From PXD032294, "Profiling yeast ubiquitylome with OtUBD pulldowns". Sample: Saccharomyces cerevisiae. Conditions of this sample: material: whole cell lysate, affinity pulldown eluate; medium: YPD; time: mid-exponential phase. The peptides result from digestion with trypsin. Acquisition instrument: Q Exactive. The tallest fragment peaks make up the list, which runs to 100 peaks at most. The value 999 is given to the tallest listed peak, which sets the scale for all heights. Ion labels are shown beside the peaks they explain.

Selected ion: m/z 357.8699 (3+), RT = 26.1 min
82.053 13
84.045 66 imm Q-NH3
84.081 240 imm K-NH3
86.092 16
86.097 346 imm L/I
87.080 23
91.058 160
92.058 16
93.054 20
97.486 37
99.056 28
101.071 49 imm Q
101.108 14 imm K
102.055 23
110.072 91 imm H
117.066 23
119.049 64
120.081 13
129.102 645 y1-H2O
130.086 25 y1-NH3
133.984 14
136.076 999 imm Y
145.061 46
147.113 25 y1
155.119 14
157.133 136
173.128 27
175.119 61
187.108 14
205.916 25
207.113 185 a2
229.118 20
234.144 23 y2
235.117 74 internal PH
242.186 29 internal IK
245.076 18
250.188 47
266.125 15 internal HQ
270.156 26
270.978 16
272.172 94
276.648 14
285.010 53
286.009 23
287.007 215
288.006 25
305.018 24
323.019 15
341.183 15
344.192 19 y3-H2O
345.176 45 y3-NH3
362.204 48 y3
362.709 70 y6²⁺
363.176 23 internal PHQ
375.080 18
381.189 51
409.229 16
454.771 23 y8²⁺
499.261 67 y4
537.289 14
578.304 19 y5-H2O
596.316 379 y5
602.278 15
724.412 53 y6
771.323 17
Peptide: YAIKPHQSK - confident
Modified residues: none; Formula: C49H78N14O13; Precursor error: +0.6 ppm; Explained intensity: 70%; Protein: Intermembrane lipid transfer protein VPS13 (VPS13, Q07878); Organism: Saccharomyces cerevisiae; Observed mass: 1070.588 Da; Order not shown by the fragments: A2-I3